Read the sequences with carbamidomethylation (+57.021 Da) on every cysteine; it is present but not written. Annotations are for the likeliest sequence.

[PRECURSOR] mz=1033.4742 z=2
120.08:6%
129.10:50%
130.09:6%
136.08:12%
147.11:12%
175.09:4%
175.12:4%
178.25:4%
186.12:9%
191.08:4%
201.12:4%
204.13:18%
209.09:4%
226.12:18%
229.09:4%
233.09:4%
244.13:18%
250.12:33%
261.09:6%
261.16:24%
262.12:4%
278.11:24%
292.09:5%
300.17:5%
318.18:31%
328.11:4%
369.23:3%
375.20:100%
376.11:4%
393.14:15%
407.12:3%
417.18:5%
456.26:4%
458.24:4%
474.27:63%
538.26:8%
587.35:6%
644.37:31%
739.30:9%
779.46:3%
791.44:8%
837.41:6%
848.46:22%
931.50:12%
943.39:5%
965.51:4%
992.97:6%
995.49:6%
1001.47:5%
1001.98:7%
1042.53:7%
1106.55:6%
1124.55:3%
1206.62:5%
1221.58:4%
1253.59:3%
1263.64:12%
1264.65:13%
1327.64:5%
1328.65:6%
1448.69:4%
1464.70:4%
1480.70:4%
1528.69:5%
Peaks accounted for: 147.11 y1, 204.13 y2, 261.16 y3, 318.18 y4, 375.20 y5, 474.27 y6, 587.35 y7, 644.37 y8, 791.44 y9, 848.46 y10, 995.49 y11, 1327.64 y14, 837.41 y16²⁺, 278.11 b2, 393.14 b3, 739.30 b5, 943.39 b7, 129.10 y1-H2O, 130.09 y1-NH3, 186.12 y2-H2O, 244.13 y3-NH3, 300.17 y4-H2O, 931.50 y11-CH4SO, 1206.62 y13-CH4SO, 1253.59 y13-NH3, 1263.64 y14-CH4SO, 1528.69 y15-NH3, 261.09 b2-NH3, 376.11 b3-NH3, 250.12 a2, 1001.47 precursor-CH4SO²⁺, 229.09 internal GGGG, 262.12 internal GFG, 120.08 F immonium, 136.08 Y immonium, 1001.98 precursor-CH4SO²⁺ 13C, 1264.65 y14-CH4SO 13C, 1328.65 y14 13C
Candidate peptides: {"NYDKW(diox)GFQM(ox)GFGIVGGGGK": "90%"}
Theoretical neutral mass: 2064.9364 Da | Precursor mass error: -1.2 ppm | Matched intensity: 82% | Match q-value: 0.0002 | Residues whose order the peaks leave open: N1-Y2, K4-W5, G6-F7

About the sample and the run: Taxon: Prevotella intermedia ATCC 25611 = DSM 20706. The sample: strain: ATCC 25611; medium: brain-heart infusion and tryptic soy broth with hemin, vitamin K and cysteine; time: 24 h growth. Protease used: trypsin. Measurements were performed with Orbitrap Fusion Lumos as the instrument.